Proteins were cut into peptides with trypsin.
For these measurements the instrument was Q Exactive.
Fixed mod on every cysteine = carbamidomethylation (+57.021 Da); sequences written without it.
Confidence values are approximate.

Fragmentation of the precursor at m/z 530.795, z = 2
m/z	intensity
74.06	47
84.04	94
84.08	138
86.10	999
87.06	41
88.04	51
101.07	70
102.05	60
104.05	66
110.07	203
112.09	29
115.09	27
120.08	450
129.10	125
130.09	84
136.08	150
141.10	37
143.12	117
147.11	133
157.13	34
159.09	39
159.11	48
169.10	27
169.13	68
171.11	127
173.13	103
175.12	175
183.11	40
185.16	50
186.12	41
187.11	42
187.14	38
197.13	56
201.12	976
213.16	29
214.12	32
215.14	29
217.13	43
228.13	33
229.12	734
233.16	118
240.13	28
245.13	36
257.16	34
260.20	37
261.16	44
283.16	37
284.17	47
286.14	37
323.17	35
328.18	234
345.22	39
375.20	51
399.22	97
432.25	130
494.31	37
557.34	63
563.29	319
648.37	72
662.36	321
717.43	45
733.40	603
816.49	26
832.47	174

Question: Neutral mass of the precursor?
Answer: The m/z less the proton mass (1.00728), all multiplied by 2, is 1059.575 Da.

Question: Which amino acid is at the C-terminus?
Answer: Arginine, written R.

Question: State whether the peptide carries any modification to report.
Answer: No, none.

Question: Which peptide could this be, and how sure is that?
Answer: DLVAVMSAVR
Certainty: 99%

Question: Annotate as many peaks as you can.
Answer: imm. L/I (86.10), a1+ (88.04), imm. M (104.05), imm. R-NH3 (112.09), int(VA-CO) (143.12), int(VA) (171.11), y1+ (175.12), int(LV-CO) (185.16), a2+ (201.12), int(LV) (213.16), b2+ (229.12), y2-NH3+ (257.16), y6-NH3++ (323.17), b3+ (328.18), y3+ (345.22), b4+ (399.22), y4+ (432.25), y5+ (563.29), y6+ (662.36), y7+ (733.40), y8+ (832.47)